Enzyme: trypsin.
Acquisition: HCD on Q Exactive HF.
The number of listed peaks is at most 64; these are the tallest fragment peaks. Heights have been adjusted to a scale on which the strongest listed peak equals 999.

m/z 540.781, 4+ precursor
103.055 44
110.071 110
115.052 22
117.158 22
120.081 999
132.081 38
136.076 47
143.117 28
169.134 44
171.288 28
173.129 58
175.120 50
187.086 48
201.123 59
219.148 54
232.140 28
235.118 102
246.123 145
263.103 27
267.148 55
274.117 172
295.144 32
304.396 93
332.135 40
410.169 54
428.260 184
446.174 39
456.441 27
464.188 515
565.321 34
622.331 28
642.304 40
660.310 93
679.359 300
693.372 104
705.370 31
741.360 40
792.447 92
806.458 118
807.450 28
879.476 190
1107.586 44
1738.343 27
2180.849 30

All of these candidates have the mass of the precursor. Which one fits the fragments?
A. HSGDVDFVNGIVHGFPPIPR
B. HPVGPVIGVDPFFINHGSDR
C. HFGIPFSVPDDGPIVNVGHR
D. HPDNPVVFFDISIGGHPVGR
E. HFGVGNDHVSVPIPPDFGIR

D, namely HPDNPVVFFDISIGGHPVGR. Matched b and y ion counts: 1 for A, 2 for B, 1 for C, 12 for D and 1 for E.

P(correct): 0.99
Identified fragments:
mz,ion
120.081,F immonium
464.188,b4
679.359,y7
879.476,y9
428.260,y4
110.071,H immonium
235.118,b2
660.310,b6
792.447,y8
201.123,IS internal
173.129,IS-CO internal
267.148,FF-CO internal
410.169,FFD internal
175.120,y1
1107.586,y11
741.360,b7-H2O
332.135,b3-H2O
642.304,b6-H2O
446.174,b4-H2O
565.321,y5
295.144,FF internal
232.140,y2
622.331,y6
263.103,FD internal